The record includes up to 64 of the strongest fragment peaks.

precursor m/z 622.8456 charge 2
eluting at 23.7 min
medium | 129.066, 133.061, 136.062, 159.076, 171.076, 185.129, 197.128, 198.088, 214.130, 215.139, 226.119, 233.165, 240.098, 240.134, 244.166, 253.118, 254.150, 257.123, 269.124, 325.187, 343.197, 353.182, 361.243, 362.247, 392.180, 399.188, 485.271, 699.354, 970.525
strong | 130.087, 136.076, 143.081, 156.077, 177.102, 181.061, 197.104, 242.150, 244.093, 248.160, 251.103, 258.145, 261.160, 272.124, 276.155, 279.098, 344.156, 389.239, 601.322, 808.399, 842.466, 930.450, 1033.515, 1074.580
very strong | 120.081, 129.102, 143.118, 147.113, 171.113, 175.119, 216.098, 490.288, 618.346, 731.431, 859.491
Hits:
1. VASQQIQTLEK - 99%
Modifications: none | Formula: C53H93N15O19 | Theoretical neutral mass: 1243.6772 Da | Bond coverage: 9 of 10 | Taxon: Mus musculus | Peptide ends: one end was not made by the enzyme | Stretches of unproven order: V1-A2
Assignments:
129.102: y1-18
130.087: y1-17
143.118: a2
147.113: y1
159.076: internal AS
171.113: b2
197.128: internal TL-18
198.088: internal SQ-18
215.139: internal TL
216.098: internal SQ
240.134: b3-18
242.150: internal QI
257.123: internal QQ
258.145: b3
276.155: y2
325.187: internal IQT-18
343.197: internal IQT
344.156: internal SQQ
389.239: y3
485.271: y8-18(2+)
490.288: y4
601.322: y5-17
618.346: y5
731.431: y6
842.466: y7-17
859.491: y7
970.525: y8-17
1074.580: y9

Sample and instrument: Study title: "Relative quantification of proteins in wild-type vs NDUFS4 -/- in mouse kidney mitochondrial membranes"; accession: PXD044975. In terms of species, the sample is from Mus musculus. Sample details: material: kidney mitochondrial membranes; genotype: wild type; health: healthy; time: age 4-5 weeks. The proteins underwent trypsin digestion. Fragmentation: HCD; instrument: Q Exactive HF.